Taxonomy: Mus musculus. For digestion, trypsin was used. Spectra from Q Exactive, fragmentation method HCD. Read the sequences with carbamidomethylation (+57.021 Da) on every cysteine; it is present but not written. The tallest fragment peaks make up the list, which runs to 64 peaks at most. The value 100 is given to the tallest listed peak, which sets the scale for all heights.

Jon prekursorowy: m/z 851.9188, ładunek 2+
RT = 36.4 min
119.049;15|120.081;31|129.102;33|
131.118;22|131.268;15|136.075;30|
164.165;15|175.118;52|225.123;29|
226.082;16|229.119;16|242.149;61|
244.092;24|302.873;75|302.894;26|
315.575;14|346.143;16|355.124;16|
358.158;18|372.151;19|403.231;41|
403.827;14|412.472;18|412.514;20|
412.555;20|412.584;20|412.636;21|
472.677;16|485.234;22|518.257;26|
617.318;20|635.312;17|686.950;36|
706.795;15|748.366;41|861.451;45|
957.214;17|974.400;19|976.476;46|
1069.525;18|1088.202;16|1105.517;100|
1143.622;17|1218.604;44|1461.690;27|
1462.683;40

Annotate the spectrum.
175.118 (y1 +R), 403.231 (y3 +VE), 518.257 (y4 +D), 617.318 (y5 +V), 748.366 (y6 +M), 861.451 (y7 +L), 976.476 (y8 +D), 1105.517 (y9 +E), 1218.604 (y10 +I), 1461.690 (y12 +NE), 242.149 (b2 +LQ), 485.234 (b4 +NE), 225.123 (b2-NH3), 226.082 (NE-H2O internal), 229.119 (DL internal), 244.092 (NE internal), 346.143 (MVD internal), 358.158 (IED internal), 372.151 (QNE internal), 1462.683 (y12 M+1)

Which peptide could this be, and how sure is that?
{"LQNEIEDLMVDVER": 0.99}